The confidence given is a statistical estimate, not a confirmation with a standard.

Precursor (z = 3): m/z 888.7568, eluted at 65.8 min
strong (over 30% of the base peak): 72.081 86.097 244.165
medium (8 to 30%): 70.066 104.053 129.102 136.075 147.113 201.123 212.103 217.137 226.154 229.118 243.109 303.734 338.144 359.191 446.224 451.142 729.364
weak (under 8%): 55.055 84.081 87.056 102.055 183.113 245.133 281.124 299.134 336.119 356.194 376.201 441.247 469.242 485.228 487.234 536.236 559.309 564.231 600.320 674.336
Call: MLNQLEMPNSGLVEVDGYDISDPK [highly likely, 90%]
PTMs: none
Precursor error: +1.0 ppm
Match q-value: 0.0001
Organism: Fructobacillus tropaeoli
Measured neutral mass: 2663.249 Da
Order taken from the database: M1-L2, N3-Q4, M7-Y18
Peak assignments: immonium P 70.066, immonium V 72.081, immonium K-NH3 84.081, immonium L/I 86.097, immonium N 87.056, immonium E 102.055, immonium M 104.053, y1-H2O 129.102, immonium Y 136.075, y1 147.113, int(IS-H2O) 183.113, int(IS) 201.123, int(PN) 212.103, a2 217.137, y2-H2O 226.154, int(VE) 229.118, int(NQ) 243.109, y2 244.165, b2 245.133, int(PNS-H2O) 281.124, int(PNS) 299.134, int(DGY) 336.119, int(LNQ) 356.194, y3 359.191, y4 446.224, int(PNSGL) 469.242, b4 487.234, y5 559.309, b5 600.320, y6 674.336, b6 729.364

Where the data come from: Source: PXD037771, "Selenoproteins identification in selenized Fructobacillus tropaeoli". Sample: Fructobacillus tropaeoli. Sample details: strain: CRL 2034; material: cell-free extract; medium: MRSf; time: 24 h growth; extract: size-exclusion chromatography selenium peak fraction, trypsin digest. The digest was prepared with trypsin. The spectra come from Q Exactive HF, and fragmentation was by HCD.